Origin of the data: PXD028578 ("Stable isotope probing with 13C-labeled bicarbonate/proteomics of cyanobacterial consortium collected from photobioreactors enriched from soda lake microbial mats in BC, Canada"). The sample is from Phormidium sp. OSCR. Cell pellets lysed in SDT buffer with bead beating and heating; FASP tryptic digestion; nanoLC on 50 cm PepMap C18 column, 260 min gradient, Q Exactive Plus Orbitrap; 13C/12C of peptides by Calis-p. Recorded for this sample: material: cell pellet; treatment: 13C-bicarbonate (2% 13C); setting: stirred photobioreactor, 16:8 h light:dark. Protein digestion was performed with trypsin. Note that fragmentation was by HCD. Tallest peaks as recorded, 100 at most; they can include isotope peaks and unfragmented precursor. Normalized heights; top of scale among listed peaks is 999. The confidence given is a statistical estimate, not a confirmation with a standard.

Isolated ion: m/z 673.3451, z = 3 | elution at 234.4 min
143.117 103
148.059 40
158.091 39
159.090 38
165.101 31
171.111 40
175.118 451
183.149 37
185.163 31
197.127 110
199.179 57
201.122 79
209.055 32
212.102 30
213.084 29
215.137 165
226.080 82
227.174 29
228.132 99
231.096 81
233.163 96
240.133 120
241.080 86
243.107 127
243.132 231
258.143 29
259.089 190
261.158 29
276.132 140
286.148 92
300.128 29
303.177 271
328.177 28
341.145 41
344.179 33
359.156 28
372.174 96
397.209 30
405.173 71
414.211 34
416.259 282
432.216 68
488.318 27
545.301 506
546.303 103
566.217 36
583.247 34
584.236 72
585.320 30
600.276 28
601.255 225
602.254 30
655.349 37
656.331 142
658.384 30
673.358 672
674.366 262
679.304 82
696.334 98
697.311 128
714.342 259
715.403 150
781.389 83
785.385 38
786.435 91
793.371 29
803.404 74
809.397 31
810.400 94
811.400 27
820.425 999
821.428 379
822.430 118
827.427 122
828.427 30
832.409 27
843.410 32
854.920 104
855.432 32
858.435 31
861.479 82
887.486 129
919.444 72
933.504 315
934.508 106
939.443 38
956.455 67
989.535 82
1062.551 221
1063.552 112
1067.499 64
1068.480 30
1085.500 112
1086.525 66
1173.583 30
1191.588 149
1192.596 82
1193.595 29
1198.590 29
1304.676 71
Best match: NQGATEILEEIFQEIQR 0.99
Modifications: none
Matched intensity: 71%
Bonds covered: 12 of 16
Precursor neutral mass: 2017.013 Da
Explained peaks:
175.118,y1+
303.177,y2+
416.259,y3+
545.301,y4+
820.425,y6+
933.504,y7+
1062.551,y8+
1191.588,y9+
1304.676,y10+
243.107,b2+
300.128,b3+
601.255,b6+
714.342,b7+
827.427,b8+
956.455,b9+
1085.500,b10+
1198.590,b11+
158.091,y1-NH3+
286.148,y2-NH3+
655.349,y5-H2O+
656.331,y5-NH3+
328.177,y5-H2O++
803.404,y6-NH3+
1173.583,y9-H2O+
226.080,b2-NH3+
583.247,b6-H2O+
584.236,b6-NH3+
696.334,b7-H2O+
697.311,b7-NH3+
809.397,b8-H2O+
810.400,b8-NH3+
939.443,b9-NH3+
1067.499,b10-H2O+
1068.480,b10-NH3+
199.179,internal IL-CO
213.084,internal TE-H2O
215.137,internal EI-CO
227.174,internal IL
231.096,internal TE
233.163,internal IF-CO
241.080,internal EE-H2O
243.132,internal EI
259.089,internal EE
261.158,internal IF
276.132,internal FQ
344.179,internal TEI
359.156,internal GATE
372.174,internal LEE
405.173,internal FQE
546.303,y4+ isotope
602.254,b6+ isotope
811.400,b8-NH3+ isotope
821.428,y6+ isotope
822.430,y6+ 2nd isotope
828.427,b8+ isotope
934.508,y7+ isotope
1063.552,y8+ isotope
1192.596,y9+ isotope
1193.595,y9+ 2nd isotope